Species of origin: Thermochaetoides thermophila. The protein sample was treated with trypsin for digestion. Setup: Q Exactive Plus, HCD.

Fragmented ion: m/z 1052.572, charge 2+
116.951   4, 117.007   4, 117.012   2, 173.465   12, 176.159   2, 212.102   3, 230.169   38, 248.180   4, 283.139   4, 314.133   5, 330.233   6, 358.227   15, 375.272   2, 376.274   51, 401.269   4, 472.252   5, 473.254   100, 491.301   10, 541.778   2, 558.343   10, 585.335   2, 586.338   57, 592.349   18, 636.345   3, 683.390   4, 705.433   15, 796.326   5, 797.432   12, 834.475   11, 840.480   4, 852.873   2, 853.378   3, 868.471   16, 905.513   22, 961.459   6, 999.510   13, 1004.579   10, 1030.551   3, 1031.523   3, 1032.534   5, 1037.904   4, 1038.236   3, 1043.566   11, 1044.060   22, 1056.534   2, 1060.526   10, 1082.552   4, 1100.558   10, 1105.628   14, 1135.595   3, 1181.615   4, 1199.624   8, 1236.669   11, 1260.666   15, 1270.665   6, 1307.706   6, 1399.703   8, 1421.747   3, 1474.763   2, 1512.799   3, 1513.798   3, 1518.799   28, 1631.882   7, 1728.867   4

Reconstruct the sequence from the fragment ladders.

The precursor, m/z 1052.572 with charge state 2+, has neutral mass 2103.129 Da.

y-ion series, C-terminus onward, starting at 19.018 (water plus a proton):
y1 376.274: +357.256 = K(+229.16)
y2 491.301: +115.027 = D
y3 592.349: +101.048 = T
y4 705.433: +113.084 = L/I
y5 834.475: +129.042 = E
y6 905.513: +71.038 = A
y7 1004.579: +99.066 = V
y8 1105.628: +101.049 = T
y9 1236.669: +131.041 = M
y10 1307.706: +71.037 = A
y11 1421.747: +114.041 = N
y12 1518.799: +97.052 = P
y13 1631.882: +113.083 = L/I
Whole peptide (MH+) minus the last y ion: 472.25 = a gap consistent with D + Q, or E + N, or G + W, after taking off the terminal +229.16

We read the b series from the N-terminus, starting from a proton (1.007):
b1 358.227: +357.220 = Q with the terminal +229.16
b2 473.254: +115.027 = D
b3 586.338: +113.084 = L/I
b4 683.390: +97.052 = P
b5 797.432: +114.042 = N
b6 868.471: +71.039 = A
b7 999.510: +131.039 = M
b8 1100.558: +101.048 = T
b9 1199.624: +99.066 = V
b10 1270.665: +71.041 = A
b11 1399.703: +129.038 = E
b12 1512.799: +113.096 = L/I
b14 1728.867: +216.068 = a gap consistent with D + T, or E + S
(MH+ - H2O) less the final b ion: 357.26 = K(+229.16)

The matching peptide is [+229.1629]-QDLPNAMTVAEITDK[+229.1629]; 2103.129 Da is its calculated mass. The mass differences alone cannot distinguish L from I.

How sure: 99%
Annotated peaks: 376.27 is y1 | 491.30 is y2 | 592.35 is y3 | 705.43 is y4 | 834.48 is y5 | 905.51 is y6 | 1004.58 is y7 | 1105.63 is y8 | 1236.67 is y9 | 1307.71 is y10 | 1421.75 is y11 | 1518.80 is y12 | 1631.88 is y13 | 358.23 is b1 | 473.25 is b2 | 586.34 is b3 | 683.39 is b4 | 797.43 is b5 | 868.47 is b6 | 999.51 is b7 | 1100.56 is b8 | 1199.62 is b9 | 1270.67 is b10 | 1399.70 is b11 | 1512.80 is b12 | 1728.87 is b14 | 1082.55 is b8-H2O | 1181.62 is b9-H2O | 330.23 is a1 | 558.34 is a3 | 840.48 is a6 | 1043.57 is parent-H2O++ | 1044.06 is parent-NH3++ | 212.10 is PN internal | 283.14 is PNA internal | 230.17 is cleaved tag | 1513.80 is b12 iso1